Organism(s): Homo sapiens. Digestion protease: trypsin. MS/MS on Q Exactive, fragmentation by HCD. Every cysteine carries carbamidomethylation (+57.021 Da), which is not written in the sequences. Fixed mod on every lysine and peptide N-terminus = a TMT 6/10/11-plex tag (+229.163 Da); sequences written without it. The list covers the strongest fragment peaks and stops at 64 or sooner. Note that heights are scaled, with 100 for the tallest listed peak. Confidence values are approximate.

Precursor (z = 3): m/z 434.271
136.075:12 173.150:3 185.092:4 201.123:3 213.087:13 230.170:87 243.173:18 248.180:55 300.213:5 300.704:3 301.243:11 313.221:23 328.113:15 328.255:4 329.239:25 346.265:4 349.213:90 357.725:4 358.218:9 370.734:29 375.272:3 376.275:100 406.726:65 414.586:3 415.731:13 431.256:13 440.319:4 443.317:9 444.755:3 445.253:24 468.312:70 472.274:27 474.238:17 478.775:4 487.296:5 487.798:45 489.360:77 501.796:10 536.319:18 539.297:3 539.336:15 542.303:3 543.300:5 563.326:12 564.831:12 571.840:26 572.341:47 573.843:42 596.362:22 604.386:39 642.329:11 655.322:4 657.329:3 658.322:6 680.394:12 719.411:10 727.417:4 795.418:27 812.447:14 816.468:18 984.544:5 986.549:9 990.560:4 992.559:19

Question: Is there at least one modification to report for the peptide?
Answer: Negative.

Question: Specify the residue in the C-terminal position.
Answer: K, lysine.

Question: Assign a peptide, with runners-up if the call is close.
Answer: VRPDDLK (confidence 99%)

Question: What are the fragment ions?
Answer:
* 376.275 = y1
* 489.360 = y2
* 604.386 = y3
* 719.411 = y4
* 816.468 = y5
* 329.239 = b1
* 243.173 = b2^2
* 349.213 = b4^2
* 812.447 = b5
* 406.726 = b5^2
* 468.312 = b2-NH3
* 680.394 = b4-NH3
* 795.418 = b5-NH3
* 301.243 = a1
* 185.092 = internal PD-CO
* 213.087 = internal PD
* 328.113 = internal PDD
* 230.170 = cleaved tag

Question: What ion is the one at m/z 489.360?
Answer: mz=489.360; ion=y2; description=the last 2 residues (LK), charge 1+

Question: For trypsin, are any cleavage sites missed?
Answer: No missed sites.

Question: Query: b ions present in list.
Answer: b1, b2, b4 and b5.